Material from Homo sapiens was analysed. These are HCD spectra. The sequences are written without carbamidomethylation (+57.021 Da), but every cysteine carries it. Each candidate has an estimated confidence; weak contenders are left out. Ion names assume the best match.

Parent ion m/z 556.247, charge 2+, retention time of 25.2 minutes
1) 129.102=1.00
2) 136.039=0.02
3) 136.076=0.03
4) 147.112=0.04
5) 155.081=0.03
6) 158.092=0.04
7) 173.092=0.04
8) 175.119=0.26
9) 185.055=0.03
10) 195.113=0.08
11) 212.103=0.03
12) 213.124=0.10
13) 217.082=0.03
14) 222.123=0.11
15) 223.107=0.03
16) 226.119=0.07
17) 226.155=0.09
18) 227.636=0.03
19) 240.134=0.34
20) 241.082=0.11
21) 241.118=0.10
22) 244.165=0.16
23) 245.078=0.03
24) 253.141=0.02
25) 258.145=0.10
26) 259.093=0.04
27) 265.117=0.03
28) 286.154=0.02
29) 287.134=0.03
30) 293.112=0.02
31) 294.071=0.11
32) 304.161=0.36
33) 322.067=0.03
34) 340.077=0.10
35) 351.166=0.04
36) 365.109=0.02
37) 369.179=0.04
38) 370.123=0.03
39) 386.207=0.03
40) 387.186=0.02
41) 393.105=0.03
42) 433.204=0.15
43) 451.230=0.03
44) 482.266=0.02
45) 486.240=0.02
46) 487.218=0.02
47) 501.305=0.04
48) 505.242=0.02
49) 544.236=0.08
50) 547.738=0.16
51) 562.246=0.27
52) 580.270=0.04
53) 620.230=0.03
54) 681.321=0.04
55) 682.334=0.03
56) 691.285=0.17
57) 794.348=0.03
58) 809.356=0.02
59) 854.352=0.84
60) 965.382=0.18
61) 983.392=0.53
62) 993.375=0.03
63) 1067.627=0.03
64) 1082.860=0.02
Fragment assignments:
ion	m/z
y1 +R	175.119
y2 +E	304.161
y3 +E	433.204
y4 +E	562.246
y5 +E	691.285
y6 +Y	854.352
y7 +E	983.392
b2 +KE	258.145
y1-NH3	158.092
y2-H2O	286.154
y2-NH3	287.134
y4-H2O	544.236
y7-H2O	965.382
b2-H2O	240.134
b2-NH3	241.118
prec-NH3^2	547.738
EE-H2O internal	241.082
EE internal	259.093
EY-CO internal	265.117
EY internal	293.112
immonium Y	136.076
Matches:
1. KEYEEEER (very strong, 99%)
Modified residues: none | Molecular formula: C46H70N12O20 | Monoisotopic mass: 1110.4829 Da | Intensity explained: 57% | Bonds covered: 7 of 7 | Protein: Hsp90 co-chaperone Cdc37 (CDC37, Q16543) | Protein's organism: Homo sapiens | Observed mass: 1110.479 Da | Order not shown by the fragments: none